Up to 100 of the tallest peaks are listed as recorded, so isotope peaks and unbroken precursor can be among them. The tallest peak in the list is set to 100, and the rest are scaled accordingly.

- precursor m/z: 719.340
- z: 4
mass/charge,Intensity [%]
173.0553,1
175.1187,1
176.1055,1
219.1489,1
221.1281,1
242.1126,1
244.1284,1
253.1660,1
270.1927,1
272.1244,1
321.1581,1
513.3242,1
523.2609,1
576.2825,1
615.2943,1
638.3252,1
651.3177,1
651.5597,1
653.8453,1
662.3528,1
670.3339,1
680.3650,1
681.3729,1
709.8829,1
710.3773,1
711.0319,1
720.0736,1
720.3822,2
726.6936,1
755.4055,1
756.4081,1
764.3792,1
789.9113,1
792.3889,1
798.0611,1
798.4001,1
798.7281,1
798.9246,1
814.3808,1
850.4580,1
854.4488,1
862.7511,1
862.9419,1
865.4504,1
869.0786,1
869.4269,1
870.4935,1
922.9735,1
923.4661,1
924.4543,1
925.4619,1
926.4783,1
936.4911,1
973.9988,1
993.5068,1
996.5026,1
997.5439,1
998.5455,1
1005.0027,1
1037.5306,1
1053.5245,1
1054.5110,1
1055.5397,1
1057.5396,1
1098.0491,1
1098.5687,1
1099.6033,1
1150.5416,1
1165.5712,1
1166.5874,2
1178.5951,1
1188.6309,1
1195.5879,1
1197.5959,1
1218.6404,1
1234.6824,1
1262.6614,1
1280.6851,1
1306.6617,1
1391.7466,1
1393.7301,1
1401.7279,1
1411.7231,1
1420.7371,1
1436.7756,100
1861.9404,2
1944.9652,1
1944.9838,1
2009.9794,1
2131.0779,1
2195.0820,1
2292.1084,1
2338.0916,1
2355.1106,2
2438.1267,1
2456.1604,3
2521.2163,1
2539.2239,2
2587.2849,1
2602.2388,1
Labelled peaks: y20 2456.1604, y19 2355.1106, y18 2195.0820, y1 175.1187, b3 272.1244, y19-NH3 2338.0916, y17++ 1054.5110, y16+++ 670.3339, y20-H2O 2438.1267, y18++ 1098.0491, y16++ 1005.0027, y21++++ 651.5597, a3 244.1284, b2 173.0553
Rank 1: GDVFTC[Carbamidomethyl]SVMH[Carbamidomethyl]EALHNHYTQKSISR
Estimated confidence: very low
Lower-ranked matches: GDVFTC[Carbamidomethyl]SVMHEALH[Carbamidomethyl]NHYTQKSISR, very low; GDVFTC[Carbamidomethyl]SVMHEALHNH[Carbamidomethyl]YTQKSISR, very low; GDVFTC[Carbamidomethyl]SVMHEALHNHYTQK[Carbamidomethyl]SISR, very low
Too few site-determining ions to place the modification firmly.
Neutral mass: 2873.331 Da

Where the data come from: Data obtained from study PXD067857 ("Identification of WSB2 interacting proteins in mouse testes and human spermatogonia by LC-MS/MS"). The study covers Homo sapiens and Mus musculus. The protease used was trypsin. Spectrometer: Orbitrap Fusion Lumos. Multiply charged fragments may be listed at their singly charged m/z, since the data were charge-deconvoluted.